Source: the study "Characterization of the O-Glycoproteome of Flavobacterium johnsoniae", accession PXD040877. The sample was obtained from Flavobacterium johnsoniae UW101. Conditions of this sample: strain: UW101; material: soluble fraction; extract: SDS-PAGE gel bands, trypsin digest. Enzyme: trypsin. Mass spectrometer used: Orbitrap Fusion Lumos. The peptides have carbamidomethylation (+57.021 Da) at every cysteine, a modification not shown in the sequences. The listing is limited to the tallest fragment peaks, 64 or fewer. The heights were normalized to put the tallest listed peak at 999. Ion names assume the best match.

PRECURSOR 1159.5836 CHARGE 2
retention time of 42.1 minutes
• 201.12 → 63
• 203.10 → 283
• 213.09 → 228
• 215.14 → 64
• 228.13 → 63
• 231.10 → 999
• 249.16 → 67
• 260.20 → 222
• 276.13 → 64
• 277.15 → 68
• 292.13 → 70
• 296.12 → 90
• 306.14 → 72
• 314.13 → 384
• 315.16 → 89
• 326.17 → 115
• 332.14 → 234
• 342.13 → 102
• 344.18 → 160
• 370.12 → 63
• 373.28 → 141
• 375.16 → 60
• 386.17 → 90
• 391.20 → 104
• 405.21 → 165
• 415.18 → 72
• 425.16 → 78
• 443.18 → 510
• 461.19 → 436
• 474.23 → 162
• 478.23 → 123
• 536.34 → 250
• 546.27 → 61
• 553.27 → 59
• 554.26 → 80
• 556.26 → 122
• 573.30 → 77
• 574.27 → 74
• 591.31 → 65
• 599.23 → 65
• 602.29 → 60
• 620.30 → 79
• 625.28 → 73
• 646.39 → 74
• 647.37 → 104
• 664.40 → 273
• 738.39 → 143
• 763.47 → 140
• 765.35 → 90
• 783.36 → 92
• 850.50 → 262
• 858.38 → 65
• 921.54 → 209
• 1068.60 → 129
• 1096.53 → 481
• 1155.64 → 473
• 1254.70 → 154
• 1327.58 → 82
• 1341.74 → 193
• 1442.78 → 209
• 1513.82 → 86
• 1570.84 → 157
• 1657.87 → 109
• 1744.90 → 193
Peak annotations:
ion	m/z
b2	231.10
b4-H2O	443.18
y10	1155.64
b4	461.19
b3-H2O	314.13
a2	203.10
y5	664.40
y7	850.50
y4	536.34
b3	332.14
b2-H2O	213.09
y2	260.20
y8	921.54
y13	1442.78
y12	1341.74
y17	1744.90
int(QYI)	405.21
int(TEI)	344.18
y15	1570.84
y11	1254.70
y3	373.28
y6	763.47
y9	1068.60
int(SVQY)	478.23
b5-H2O	556.26
int(TEI-H2O)	326.17
y16	1657.87
int(VQY)	391.20
y5-NH3	647.37
int(SVQ)	315.16
y14	1513.82
b5	574.27
int(SFA)	306.14
int(QY)	292.13
int(YI)	277.15
int(YI-CO)	249.16
b9-H2O	858.38
int(IS)	201.12
int(VQ)	228.13
a5	546.27
Top hit: TETEISSGATSVSFASVQYILK (confident)
Mods: none
Chemical formula: C102H164N24O37
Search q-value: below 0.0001
From protein: Glutamyl-tRNA reductase 1 (hemA1, A5FLE3)
Taxon: Flavobacterium johnsoniae
Precursor neutral mass: 2317.153 Da
Order taken from the database: T1-E2, L21-K22